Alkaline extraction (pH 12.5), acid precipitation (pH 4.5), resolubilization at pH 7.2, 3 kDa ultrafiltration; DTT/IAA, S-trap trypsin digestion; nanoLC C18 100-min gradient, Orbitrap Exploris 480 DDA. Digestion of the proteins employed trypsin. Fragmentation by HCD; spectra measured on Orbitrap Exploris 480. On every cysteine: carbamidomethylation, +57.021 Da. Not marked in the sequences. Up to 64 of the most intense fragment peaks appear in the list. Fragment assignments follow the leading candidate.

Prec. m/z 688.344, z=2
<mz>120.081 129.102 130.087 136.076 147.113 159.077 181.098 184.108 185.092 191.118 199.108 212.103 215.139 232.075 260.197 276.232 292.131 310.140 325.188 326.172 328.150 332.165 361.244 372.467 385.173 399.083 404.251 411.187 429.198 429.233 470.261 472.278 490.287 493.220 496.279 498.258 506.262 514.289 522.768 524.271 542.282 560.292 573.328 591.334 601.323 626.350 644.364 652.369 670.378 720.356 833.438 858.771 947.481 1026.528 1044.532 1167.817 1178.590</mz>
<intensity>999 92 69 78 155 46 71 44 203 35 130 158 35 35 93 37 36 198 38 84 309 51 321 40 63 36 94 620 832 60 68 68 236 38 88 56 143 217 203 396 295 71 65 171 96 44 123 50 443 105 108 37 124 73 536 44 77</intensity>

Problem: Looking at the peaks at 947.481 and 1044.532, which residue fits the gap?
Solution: The observed gap, 97.051, agrees with the residue mass of proline (P), 97.053.

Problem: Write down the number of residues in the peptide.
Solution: Residues: 13.

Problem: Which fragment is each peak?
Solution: 147.11 y1, 260.20 y2, 404.25 y4, 720.36 y7, 833.44 y8, 947.48 y9, 1044.53 y10, 522.77 y10++, 185.09 b2, 332.17 b3, 129.10 y1-H2O, 130.09 y1-NH3, 1026.53 y10-H2O, 325.19 int. PNL, 120.08 imm F

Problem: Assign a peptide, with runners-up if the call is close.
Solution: [+42.0106]-AAFPNLNSDSGLK 99%

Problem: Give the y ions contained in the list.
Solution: y1, y2, y4, y7, y8, y9 and y10.